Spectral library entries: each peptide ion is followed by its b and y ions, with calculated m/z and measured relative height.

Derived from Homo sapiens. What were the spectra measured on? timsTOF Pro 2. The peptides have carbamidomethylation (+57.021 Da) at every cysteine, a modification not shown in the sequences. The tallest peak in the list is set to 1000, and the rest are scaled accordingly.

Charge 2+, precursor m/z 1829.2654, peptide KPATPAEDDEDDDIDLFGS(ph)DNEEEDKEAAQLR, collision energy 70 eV
<peaks>
288.203	1000 = y2
398.240	549 = b4
416.262	878 = y3
487.299	476 = y4
495.293	720 = b5
558.336	329 = y5
687.378	512 = y6
695.372	683 = b7
810.399	427 = b8
815.473	451 = y7
925.426	402 = b9
930.500	659 = y8
1059.543	232 = y9
1169.496	146 = b11
1188.585	305 = y10
1284.523	146 = b12
1317.628	463 = y11
1399.550	268 = b13
1431.671	634 = y12
1512.634	256 = b14
1546.698	708 = y13
1627.661	146 = b15
1740.745	634 = b16
1770.718	415 = y15
1887.813	622 = b17
1917.786	122 = y16
</peaks>

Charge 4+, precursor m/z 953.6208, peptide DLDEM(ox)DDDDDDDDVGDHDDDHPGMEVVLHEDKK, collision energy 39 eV
<peaks>
147.113	510 = y1
229.118	1000 = b2
344.145	469 = b3
519.277	308 = y4
614.324	357 = y10++
656.336	461 = y5
691.361	510 = y12++
735.250	315 = b6
769.420	434 = y6
817.404	245 = y14++
868.489	461 = y7
874.917	175 = y15++
967.557	252 = y8
1058.474	343 = y18++
1096.600	461 = y9
1136.519	503 = y20++
1227.640	399 = y10
1284.662	147 = y11
1381.714	308 = y12
1518.773	259 = y13
1633.800	140 = y14
1696.529	371 = b15
1848.721	273 = y32++
</peaks>

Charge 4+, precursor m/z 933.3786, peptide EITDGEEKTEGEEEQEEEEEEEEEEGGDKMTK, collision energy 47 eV
<peaks>
147.113	1000 = y1
243.134	721 = b2
248.160	681 = y2
379.201	656 = y3
507.296	197 = y4
516.230	74 = b5
622.323	82 = y5
679.344	730 = y6
736.366	156 = y7
865.408	549 = y8
902.410	262 = b8
949.378	238 = y16++
994.451	262 = y9
1003.458	287 = b9
1123.494	295 = y10
1142.450	369 = y19++
1252.536	98 = y11
1510.621	156 = y13
</peaks>

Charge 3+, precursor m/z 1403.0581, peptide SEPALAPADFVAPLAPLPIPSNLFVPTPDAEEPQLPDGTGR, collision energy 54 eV
<peaks>
390.210	818 = y4
569.293	309 = b6
602.289	1000 = y6
666.346	232 = b7
715.373	376 = y7
737.383	171 = b8
741.347	547 = y14++
791.871	425 = y15++
840.397	271 = y16++
843.432	238 = y8
852.410	249 = b9
940.485	315 = y9
999.478	66 = b10
1069.527	116 = y10
1098.547	304 = b11
1169.584	298 = b12
1198.570	265 = y11
1269.607	282 = y12
1330.682	149 = y25++
1379.208	387 = y26++
1379.721	144 = b14
1450.758	215 = b15
1481.687	304 = y14
1519.795	293 = y29++
1582.734	188 = y15
1679.787	343 = y16
1778.856	232 = y17
1871.031	105 = b19
1925.924	215 = y18
</peaks>

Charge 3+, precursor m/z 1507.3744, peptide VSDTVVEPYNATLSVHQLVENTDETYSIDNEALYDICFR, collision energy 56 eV
<peaks>
175.119	271 = y1
187.108	594 = b2
403.182	421 = b4
482.218	932 = y3
502.251	1000 = b5
529.260	158 = y8++
595.302	466 = y4
601.319	519 = b6
708.317	68 = y11++
710.329	511 = y5
730.362	421 = b7
873.392	293 = y6
977.499	353 = b18++
986.476	150 = y7
990.478	271 = b9
1057.514	331 = y8
1175.558	361 = b11
1186.556	75 = y9
1300.599	511 = y10
1415.626	173 = y11
1473.167	233 = y24++
1522.701	286 = y25++
1528.710	316 = y12
1615.742	158 = y13
1708.801	293 = y29++
1778.805	68 = y14
1879.853	286 = y15
1895.881	256 = y32++
1953.992	188 = b18
1960.402	338 = y33++
</peaks>

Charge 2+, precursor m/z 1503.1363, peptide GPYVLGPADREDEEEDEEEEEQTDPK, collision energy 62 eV
<peaks>
318.145	662 = b3
417.213	1000 = b4
460.240	392 = y4
587.319	919 = b6
846.384	662 = y7
975.427	514 = y8
1155.579	392 = b11
1270.606	122 = b12
1348.539	392 = y11
1528.691	284 = b14
1606.624	270 = y13
1657.734	608 = b15
1772.761	973 = b16
</peaks>